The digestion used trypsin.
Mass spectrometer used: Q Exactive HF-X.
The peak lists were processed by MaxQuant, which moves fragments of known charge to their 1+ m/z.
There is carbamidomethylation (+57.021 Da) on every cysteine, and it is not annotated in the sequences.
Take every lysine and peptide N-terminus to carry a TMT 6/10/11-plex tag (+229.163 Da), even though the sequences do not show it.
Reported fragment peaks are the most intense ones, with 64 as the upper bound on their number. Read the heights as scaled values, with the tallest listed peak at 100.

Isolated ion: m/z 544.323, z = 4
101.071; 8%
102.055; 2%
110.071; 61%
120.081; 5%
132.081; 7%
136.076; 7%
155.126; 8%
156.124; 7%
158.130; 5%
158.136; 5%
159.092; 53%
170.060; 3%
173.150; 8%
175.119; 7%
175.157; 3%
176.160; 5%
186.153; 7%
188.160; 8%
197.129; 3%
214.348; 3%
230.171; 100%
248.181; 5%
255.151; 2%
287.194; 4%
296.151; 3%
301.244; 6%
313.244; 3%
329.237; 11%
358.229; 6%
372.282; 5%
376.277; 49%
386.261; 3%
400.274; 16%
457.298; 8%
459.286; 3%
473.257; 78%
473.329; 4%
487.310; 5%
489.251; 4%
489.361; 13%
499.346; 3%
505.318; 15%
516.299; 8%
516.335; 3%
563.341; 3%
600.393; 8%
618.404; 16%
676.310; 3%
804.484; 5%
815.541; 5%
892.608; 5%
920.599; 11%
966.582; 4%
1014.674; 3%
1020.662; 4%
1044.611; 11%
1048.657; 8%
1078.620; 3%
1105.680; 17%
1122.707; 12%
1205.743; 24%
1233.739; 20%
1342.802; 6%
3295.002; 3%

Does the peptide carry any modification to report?
Nope.

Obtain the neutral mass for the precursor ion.
Applying (m/z − 1.00728) × 4 yields 2173.263 Da.

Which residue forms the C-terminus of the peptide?
The residue is lysine (K).

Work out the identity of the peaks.
376.277 y1 +K | 505.318 y2 +E | 618.404 y3 +L | 804.484 y4 +W | 287.194 b1 +G | 400.274 b2 +L | 563.341 b3 +Y | 920.599 b4 +K | 1048.657 b5 +Q | 1105.680 b6 +G | 1233.739 b7 +Q | 487.310 y2-18 | 600.393 y3-18 | 372.282 a2 | 892.608 a4 | 1020.662 a5 | 1205.743 a7 | 101.071 immonium Q | 102.055 immonium E | 110.071 immonium H | 136.076 immonium Y | 159.092 immonium W | 230.171 intact tag

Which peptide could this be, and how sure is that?
- GLYKQGQHWLEK	99%

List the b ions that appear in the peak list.
b1, b2, b3, b4, b5, b6 and b7.

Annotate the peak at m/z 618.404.
mz=618.404; ion=y3; description=the last 3 residues (LEK), charge 1+

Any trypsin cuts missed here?
The number of missed sites is 1: after K4.

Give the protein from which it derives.
Signal peptidase complex catalytic subunit SEC11A (SEC11A, P67812), residues 124 to 135.